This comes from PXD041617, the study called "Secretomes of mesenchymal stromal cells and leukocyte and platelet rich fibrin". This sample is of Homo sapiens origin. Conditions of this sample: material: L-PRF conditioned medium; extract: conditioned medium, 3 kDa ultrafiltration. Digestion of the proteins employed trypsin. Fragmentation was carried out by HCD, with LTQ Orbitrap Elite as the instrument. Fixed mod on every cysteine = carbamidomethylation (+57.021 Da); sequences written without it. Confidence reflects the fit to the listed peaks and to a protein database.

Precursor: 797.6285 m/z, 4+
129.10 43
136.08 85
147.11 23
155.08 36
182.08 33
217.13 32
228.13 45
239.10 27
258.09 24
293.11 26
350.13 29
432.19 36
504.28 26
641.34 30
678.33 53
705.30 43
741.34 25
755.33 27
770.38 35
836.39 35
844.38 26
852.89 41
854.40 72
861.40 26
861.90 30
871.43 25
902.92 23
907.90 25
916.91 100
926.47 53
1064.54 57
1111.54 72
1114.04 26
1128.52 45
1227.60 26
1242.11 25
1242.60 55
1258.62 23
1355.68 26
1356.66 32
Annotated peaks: y1-H2O 129.10, imm(Y) 136.08, y1 147.11, b2 155.08, int. PC 258.09, b4 432.19, y5 504.28, y6 641.34, y13++ 678.33, b6 705.30, y7 770.38, b15-NH3++ 844.38, b15++ 852.89, b16-H2O++ 907.90, b16++ 916.91, y9 926.47, y11 1111.54, y23++ 1242.11, y23++ isotope 1242.60, y12 1258.62, y13 1355.68
Plausible peptides:
#1 PGYNCLPCPPRFTGSQPFGQGVEHATANK	fairly high, 90%
Calculated monoisotopic mass: 3186.4764 Da
Error: +2.7 ppm
Share of listed intensity explained: 58%
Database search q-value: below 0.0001
Organism: Homo sapiens
Specificity: one end was not made by the enzyme
Residues the ladder does not order: P1-G2, Y3-N4, C5-L6, P7-S15, G19-Q20, G21-V22, A25-N28